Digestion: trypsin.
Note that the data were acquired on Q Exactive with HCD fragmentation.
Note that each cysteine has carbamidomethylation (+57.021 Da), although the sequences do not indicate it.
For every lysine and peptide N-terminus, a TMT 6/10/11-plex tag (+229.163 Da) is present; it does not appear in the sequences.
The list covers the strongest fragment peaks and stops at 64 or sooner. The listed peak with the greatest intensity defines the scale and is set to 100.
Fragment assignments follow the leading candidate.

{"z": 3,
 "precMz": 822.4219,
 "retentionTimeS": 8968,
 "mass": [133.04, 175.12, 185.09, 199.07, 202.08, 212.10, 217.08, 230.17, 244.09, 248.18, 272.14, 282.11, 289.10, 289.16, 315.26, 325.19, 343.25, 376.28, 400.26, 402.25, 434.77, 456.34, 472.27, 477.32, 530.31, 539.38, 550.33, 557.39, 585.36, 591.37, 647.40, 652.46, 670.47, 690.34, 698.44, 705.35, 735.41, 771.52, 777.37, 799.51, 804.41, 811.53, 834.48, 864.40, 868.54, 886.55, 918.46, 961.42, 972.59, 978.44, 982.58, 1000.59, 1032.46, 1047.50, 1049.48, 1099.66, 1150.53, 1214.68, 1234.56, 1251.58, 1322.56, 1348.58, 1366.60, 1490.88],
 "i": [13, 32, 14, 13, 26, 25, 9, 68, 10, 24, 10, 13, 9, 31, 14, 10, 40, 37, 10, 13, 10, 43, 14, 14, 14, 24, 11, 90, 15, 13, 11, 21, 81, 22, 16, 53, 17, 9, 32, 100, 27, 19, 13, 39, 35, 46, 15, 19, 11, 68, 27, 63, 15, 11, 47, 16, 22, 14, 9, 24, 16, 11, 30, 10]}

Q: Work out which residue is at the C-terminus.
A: Arginine, i.e. R.

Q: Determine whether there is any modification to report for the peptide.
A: No reportable modification.

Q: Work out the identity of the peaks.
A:
mz,ion
799.51,b_5
557.39,b_3
670.47,b_4
230.17,cleaved tag
978.44,y_8
1000.59,b_7
1049.48,y_9
886.55,b_6
456.34,b_2
343.25,b_1
864.40,y_7
868.54,b_6-H2O
175.12,y_1
777.37,y_6
289.16,y_2
1366.60,y_12
982.58,b_7-H2O
202.08,internal-SN
539.38,b_3-H2O
1251.58,y_11
690.34,y_5
1150.53,y_10
652.46,b_4-H2O
961.42,y_8-NH3
1099.66,b_8
1032.46,y_9-NH3
1214.68,b_9
315.26,a_1
530.31,y_4
199.07,internal-ES-H2O
402.25,y_3
133.04,Imm-C(cam)
1348.58,y_12-H2O
972.59,a_7
272.14,y_2-NH3
1234.56,y_11-NH3
289.10,internal-CQ
771.52,a_5
217.08,internal-ES

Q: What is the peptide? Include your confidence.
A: ILTLESNVDTTANSSCQINR (almost certain, 99%)

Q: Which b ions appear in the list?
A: b1, b2, b3, b4, b5, b6, b7, b8 and b9.

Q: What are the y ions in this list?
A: y1, y2, y3, y4, y5, y6, y7, y8, y9, y10, y11 and y12.